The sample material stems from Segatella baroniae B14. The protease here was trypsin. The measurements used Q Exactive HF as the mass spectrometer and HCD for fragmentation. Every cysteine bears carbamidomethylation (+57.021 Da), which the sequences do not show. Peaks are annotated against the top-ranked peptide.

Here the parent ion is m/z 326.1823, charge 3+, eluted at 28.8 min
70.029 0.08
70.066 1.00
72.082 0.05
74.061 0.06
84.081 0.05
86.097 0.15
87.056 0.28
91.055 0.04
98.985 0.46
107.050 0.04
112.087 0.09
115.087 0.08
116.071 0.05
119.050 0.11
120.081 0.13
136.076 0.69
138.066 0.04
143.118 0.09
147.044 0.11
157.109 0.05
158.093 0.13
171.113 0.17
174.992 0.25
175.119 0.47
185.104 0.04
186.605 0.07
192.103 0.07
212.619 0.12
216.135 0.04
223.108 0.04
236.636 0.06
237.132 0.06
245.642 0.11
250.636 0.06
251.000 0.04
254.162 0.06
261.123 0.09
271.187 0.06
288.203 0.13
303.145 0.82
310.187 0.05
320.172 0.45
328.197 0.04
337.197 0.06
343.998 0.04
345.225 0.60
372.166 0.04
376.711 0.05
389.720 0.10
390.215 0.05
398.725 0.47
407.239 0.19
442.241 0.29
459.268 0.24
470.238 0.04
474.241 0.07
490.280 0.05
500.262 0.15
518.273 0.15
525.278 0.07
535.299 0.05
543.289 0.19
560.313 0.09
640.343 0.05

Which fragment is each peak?
immonium P 70.066
b2-17 303.145
immonium Y 136.076
y3 345.225
y1 175.119
y7-17(2+) 398.725
b2 320.172
y4-17 442.241
immonium N 87.056
y4 459.268
y5-17 543.289
y7(2+) 407.239
internal GL 171.113
b4-18 500.262
b4 518.273
immonium L/I 86.097
y1-17 158.093
y2 288.203
y5 560.313
immonium R-17 112.087
internal GL-28 143.118
internal RP 254.162
immonium T 74.061
b4-18(2+) 250.636
y6-17 640.343
y1-18 157.109
a4 490.280
y3-17 328.197

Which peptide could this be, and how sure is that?
YRPTNGLR
Match confidence: 99%
Other contenders: none found

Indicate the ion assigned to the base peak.
m/z 70.066: immonium P, the immonium ion of proline.

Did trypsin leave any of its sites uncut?
It has none.

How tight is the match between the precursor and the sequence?
Referenced to the computed m/z of 326.1823, the error is +0.1 ppm.

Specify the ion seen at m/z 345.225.
The peak at m/z 345.225 is the ion y3, which here means the last 3 residues (GLR), charge 1+.